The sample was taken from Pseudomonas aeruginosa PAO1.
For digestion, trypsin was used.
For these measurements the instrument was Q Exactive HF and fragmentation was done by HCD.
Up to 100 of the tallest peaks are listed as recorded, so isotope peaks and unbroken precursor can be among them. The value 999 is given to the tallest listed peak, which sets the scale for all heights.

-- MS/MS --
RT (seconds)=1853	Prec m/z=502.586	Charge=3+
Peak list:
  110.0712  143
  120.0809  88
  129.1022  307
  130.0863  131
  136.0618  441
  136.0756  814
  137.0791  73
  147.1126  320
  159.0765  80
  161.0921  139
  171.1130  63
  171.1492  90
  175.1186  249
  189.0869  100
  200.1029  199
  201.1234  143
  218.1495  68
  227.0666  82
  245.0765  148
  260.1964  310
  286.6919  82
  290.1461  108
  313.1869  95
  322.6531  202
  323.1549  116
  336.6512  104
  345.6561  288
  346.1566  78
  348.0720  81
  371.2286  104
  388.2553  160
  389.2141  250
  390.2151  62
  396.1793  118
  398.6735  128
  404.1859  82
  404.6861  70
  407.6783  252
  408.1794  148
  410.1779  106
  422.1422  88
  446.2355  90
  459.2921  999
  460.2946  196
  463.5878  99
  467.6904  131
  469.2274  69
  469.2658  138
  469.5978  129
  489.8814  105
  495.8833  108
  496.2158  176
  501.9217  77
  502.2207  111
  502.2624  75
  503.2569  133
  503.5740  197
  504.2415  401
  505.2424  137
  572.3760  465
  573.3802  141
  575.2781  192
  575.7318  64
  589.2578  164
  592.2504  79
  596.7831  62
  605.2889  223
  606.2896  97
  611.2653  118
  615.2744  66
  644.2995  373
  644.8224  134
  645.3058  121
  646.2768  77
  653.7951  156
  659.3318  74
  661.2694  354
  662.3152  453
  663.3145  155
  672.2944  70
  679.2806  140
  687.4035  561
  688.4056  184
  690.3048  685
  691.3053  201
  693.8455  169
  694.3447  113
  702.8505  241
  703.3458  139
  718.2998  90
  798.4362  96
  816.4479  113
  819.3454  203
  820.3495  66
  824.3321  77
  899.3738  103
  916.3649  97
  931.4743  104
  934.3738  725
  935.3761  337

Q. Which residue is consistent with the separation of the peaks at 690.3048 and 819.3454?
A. Between the peaks lies a gap of 129.0406, matching glutamate (E), for which the residue mass is 129.0426.

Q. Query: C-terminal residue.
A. K (lysine).

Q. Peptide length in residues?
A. Peptide length = 13 residues.

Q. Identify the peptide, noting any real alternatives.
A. TSRTEDEDLAQIK
Chance of being right: 99%
Could also be: nothing close

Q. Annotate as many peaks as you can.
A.
y1-18: 129.10
y1-17: 130.09
y1: 147.11
a2: 161.09
b2: 189.09
int AQ: 200.10
int ED-18: 227.07
int ED: 245.08
y2: 260.20
y5^2: 286.69
int LAQ: 313.19
b6-18^2: 336.65
b6^2: 345.66
b6^2+i: 346.16
y3-17: 371.23
y3: 388.26
b7^2: 410.18
b4: 446.24
y4: 459.29
y4+i: 460.29
b8^2: 467.69
y5: 572.38
y5+i: 573.38
b5: 575.28
y11^2: 659.33
b6-18: 672.29
y6: 687.40
y6+i: 688.41
b6: 690.30
b6+i: 691.31
y12-18^2: 693.85
y12-18^2+i: 694.34
y12^2: 702.85
y12^2+i: 703.35
y7-18: 798.44
y7: 816.45
b7: 819.35
b7+i: 820.35
b8-18: 916.36
y8: 931.47
b8: 934.37
b8+i: 935.38

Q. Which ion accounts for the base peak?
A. mz=459.2921; ion=y4; description=the last 4 residues (AQIK), charge 1+